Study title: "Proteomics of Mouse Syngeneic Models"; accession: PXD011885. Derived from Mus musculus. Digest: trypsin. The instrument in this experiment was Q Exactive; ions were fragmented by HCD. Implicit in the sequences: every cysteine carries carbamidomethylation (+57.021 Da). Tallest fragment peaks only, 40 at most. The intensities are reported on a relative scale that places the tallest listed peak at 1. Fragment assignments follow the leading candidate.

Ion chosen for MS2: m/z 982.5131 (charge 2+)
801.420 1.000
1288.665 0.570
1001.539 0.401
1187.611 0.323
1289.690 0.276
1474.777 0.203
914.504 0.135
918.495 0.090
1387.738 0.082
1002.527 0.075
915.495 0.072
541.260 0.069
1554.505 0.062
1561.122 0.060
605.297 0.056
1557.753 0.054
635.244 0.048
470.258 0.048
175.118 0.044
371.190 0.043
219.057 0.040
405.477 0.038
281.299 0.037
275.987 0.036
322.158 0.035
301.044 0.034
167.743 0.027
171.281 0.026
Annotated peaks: 175.118 (y1), 605.297 (y5), 801.420 (y7), 914.504 (y8), 1001.539 (y9), 1187.611 (y10), 1288.665 (y11), 1387.738 (y12), 1474.777 (y13), 1557.753 (b15-17)
Call: STTSLSVTWSIPVSQQSR, near certain
Mods: none
Chemical formula: C84H138N24O30
Calculated monoisotopic mass: 1963.0011 Da
Matched intensity: 72%
Protein's organism: Mus musculus